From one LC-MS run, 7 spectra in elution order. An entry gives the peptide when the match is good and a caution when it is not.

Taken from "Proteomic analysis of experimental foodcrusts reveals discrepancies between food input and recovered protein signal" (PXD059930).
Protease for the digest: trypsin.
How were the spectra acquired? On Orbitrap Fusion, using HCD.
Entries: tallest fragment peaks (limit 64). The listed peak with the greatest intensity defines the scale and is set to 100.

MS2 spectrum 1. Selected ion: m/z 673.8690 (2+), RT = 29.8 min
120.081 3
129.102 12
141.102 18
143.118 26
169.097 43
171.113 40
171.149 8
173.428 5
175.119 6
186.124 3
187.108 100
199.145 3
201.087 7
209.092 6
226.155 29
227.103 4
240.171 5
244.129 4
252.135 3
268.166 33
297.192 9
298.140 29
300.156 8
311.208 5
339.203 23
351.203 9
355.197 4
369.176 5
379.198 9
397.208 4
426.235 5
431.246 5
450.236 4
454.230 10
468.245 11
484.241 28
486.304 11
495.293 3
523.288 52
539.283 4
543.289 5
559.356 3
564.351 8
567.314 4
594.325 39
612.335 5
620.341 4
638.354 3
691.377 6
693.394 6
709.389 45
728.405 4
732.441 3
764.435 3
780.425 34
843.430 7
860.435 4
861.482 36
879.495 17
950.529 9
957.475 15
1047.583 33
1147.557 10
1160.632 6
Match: VAEPAVAPKPAEPA
Reliability: 99%
Mods: none
Elemental formula: C61H99N15O19
Neutral mass: 1345.723 Da
Peptide ends: one end was not made by the enzyme
Order not shown by the fragments: V1-A2, P10-E12, P13-A14
Fragment assignments:
143.118  a2+
169.097  y2-H2O+
171.113  b2+
187.108  y2+
201.087  int. AE
209.092  int. EP-H2O
226.155  int. PK
227.103  int. EP
268.166  int. PAV
297.192  int. APK
298.140  y3-H2O+
300.156  b3+
339.203  int. PAVA
355.197  y7++
369.176  y4-H2O+
379.198  b4-H2O+
397.208  b4+
426.235  int. KPAE
431.246  y9-H2O++
450.236  b5-H2O+
468.245  b5+
484.241  y5+
523.288  int. PKPAE
564.351  int. PAVAPK
567.314  b6+
594.325  y6-H2O+
612.335  y6+
620.341  b7-H2O+
638.354  b7+
691.377  y7-H2O+
709.389  y7+
780.425  y8+
861.482  y9-H2O+
879.495  y9+
950.529  y10+
1047.583  y11+
1160.632  b12+

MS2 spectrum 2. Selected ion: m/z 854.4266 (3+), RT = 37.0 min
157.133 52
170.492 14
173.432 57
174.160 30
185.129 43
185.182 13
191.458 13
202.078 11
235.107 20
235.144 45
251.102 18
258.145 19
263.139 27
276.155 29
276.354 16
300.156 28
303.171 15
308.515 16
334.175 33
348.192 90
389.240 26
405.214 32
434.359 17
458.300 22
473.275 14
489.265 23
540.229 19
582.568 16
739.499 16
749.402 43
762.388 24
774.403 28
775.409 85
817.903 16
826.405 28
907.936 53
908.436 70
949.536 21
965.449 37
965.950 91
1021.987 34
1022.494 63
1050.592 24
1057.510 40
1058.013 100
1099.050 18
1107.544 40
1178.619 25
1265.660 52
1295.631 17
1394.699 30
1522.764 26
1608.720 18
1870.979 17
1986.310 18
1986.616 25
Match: LAYVALDYEQESETAKSSSVIEK with an M+1 precursor
Reliability: 99%
Mods: none
Elemental formula: C112H178N26O42
Neutral mass: 2560.258 Da (M+1 peak)
Order not shown by the fragments: L1-A2, E13-K16, S17-V20, E22-K23
Fragment assignments:
157.133  a2+
185.129  b2+
258.145  y2-H2O+
276.155  y2+
300.156  int. ALD
334.175  int. AYV
348.192  b3+
389.240  y3+
405.214  int. AYVA
749.402  y7+
826.405  y15++
907.936  y16++
908.436  y16++ iso1
965.449  y17++
965.950  y17++ iso1
1021.987  y18++
1022.494  y18++ iso1
1057.510  y19++
1058.013  y19++ iso1
1178.619  y11+
1265.660  y12+
1394.699  y13+
1522.764  y14+

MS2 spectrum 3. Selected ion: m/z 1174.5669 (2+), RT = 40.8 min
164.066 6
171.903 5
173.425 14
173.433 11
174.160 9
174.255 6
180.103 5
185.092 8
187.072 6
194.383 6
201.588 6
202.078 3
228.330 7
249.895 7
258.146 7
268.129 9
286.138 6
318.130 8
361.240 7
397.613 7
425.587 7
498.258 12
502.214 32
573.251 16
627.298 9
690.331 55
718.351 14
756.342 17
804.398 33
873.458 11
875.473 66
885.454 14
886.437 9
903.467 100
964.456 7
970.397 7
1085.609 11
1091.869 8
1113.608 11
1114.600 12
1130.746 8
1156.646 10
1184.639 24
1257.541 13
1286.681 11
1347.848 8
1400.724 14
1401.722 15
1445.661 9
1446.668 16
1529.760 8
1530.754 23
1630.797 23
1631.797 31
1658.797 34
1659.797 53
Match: FRDLANSVPLATDEEPSTTDAV
Reliability: 90%
Mods: none
Elemental formula: C100H158N26O39
Neutral mass: 2347.119 Da
Peptide ends: one end was not made by the enzyme
Order not shown by the fragments: F1-S7, P9-L10, T12-D13, P16-V22
Fragment assignments:
286.138  y3-H2O+
318.130  int. TTD
498.258  int. PLATD
502.214  int. PSTTD
573.251  int. PSTTDA
627.298  int. PLATDE
690.331  y7+
804.398  b7+
875.473  a8+
885.454  b8-H2O+
886.437  b8-NH3+
903.467  b8+
1085.609  a10+
1113.608  b10+
1156.646  a11+
1184.639  b11+
1400.724  b13+
1401.722  b13+ iso1
1445.661  y14+
1446.668  y14+ iso1
1529.760  b14+
1630.797  a15+
1631.797  a15+ iso1
1658.797  b15+
1659.797  b15+ iso1

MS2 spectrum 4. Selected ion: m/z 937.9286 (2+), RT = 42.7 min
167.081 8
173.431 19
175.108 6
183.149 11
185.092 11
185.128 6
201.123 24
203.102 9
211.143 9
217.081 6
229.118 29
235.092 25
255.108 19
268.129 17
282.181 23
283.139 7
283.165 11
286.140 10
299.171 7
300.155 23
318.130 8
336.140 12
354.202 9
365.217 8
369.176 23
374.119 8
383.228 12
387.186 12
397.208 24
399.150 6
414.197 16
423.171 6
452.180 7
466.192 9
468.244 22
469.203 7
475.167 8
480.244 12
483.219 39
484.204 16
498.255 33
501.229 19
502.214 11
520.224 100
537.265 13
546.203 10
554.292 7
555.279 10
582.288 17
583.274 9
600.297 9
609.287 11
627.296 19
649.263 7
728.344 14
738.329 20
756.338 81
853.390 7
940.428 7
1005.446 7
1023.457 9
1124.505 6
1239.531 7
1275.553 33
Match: DLANSVPLATDEEPSTTD
Reliability: 99%
Mods: none
Elemental formula: C77H123N19O35
Neutral mass: 1873.843 Da
Peptide ends: one end was not made by the enzyme
Order not shown by the fragments: D1-L2, P7-E12, T17-D18
Fragment assignments:
167.081  int. PS-H2O
175.108  int. TT-CO
183.149  int. PL-CO
185.092  int. PS
185.128  int. LA
201.123  a2+
203.102  int. TT
211.143  int. PL
217.081  y2-H2O+
229.118  b2+
235.092  y2+
268.129  int. PST-H2O
282.181  int. PLA
286.140  int. PST
299.171  int. LAN
300.155  b3+
318.130  y3-H2O+
336.140  y3+
374.119  int. DEE
383.228  int. PLAT
387.186  int. PSTT
414.197  b4+
423.171  y4+
475.167  int. TDEE
483.219  b5-H2O+
484.204  b5-NH3+
498.255  int. PLATD
501.229  b5+
502.214  y5-H2O+
520.224  y5+
582.288  b6-H2O+
583.274  b6-NH3+
600.297  b6+
627.296  int. PLATDE
649.263  y6+
1275.553  y12+

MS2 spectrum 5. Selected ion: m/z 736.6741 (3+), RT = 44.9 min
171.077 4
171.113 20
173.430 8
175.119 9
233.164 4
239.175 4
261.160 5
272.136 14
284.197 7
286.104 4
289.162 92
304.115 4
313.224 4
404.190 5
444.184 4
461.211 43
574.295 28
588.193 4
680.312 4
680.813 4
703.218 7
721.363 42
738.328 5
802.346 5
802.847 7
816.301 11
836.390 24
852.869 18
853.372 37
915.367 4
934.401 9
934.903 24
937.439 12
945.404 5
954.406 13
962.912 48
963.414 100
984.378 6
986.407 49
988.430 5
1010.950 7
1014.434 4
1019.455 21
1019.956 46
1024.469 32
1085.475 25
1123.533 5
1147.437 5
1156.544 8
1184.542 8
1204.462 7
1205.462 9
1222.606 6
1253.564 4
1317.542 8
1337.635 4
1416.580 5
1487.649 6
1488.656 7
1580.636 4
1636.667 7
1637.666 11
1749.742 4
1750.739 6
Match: GILGYTEDDVVSTDFIGDNR with a sodium ion in place of a proton (+21.982 Da); the site is not settled
Reliability: 90%
Neutral mass: 2207.000 Da
Fragment assignments:
171.113  b2+
175.119  y1+
233.164  int. FI-CO
261.160  int. FI
272.136  y2-NH3+
284.197  b3+
286.104  int. STD-H2O
289.162  y2+
304.115  int. STD
404.190  y3+
444.184  y4-NH3+
461.211  y4+
574.295  y5+
721.363  y6+
802.346  y14++
802.847  y14++ iso1
836.390  y7+
852.869  y15++
853.372  b8-H2O+
934.401  y16++
937.439  y8+
954.406  y17-NH3++
962.912  y17++
963.414  y17++ iso1
986.407  b9+
1010.950  y18-NH3++
1019.455  y18++
1019.956  y18++ iso1
1024.469  y9+
1085.475  b10+
1123.533  y10+
1156.544  a11+
1184.542  b11+
1222.606  y11+
1253.564  b12-H2O+
1337.635  y12+
1487.649  b14+
1488.656  b14+ iso1

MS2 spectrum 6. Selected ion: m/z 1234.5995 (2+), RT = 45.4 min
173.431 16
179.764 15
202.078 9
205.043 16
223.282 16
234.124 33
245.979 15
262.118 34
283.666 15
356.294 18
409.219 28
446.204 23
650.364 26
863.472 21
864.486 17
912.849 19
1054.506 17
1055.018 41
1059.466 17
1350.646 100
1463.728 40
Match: NFVPGYQQAIN(+0.98)GEWNVAGIAYR
Reliability: 75%
Neutral mass: 2467.184 Da
Fragment assignments:
234.124  a2+
262.118  b2+
409.219  y3+
446.204  int. PGYQ
650.364  y6+
863.472  y8+
1054.506  y19++
1350.646  y12+
1463.728  y13+

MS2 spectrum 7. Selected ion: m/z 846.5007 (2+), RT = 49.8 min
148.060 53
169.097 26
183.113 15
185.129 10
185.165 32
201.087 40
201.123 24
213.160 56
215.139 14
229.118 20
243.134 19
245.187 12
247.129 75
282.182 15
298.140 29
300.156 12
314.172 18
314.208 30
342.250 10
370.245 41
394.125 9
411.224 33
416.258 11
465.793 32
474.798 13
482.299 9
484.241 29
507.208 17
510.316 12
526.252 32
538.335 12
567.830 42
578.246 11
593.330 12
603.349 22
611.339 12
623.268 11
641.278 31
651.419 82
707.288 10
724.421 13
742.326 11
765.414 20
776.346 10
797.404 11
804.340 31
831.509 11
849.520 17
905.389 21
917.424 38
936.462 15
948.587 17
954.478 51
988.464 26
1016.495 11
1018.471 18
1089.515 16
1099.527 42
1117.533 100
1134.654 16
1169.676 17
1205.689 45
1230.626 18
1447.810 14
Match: KGAIPALPTVADALELI
Reliability: 99%
Mods: none
Elemental formula: C78H134N18O23
Neutral mass: 1690.987 Da
Peptide ends: one end was not made by the enzyme
Order not shown by the fragments: K1-I4, P5-A6, P8-T9, L14-E15
Fragment assignments:
169.097  b2-NH3+
245.187  y2+
282.182  int. AIP
300.156  int. DAL
314.172  int. ALE
342.250  a4+
370.245  b4+
416.258  b9-H2O++
465.793  b10-H2O++
474.798  b10++
484.241  int. PTVAD
510.316  b11++
538.335  b6+
567.830  b12++
603.349  b13++
651.419  b7+
831.509  b9-H2O+
849.520  b9+
948.587  b10+
1134.654  b12+
1205.689  b13+
1447.810  b15+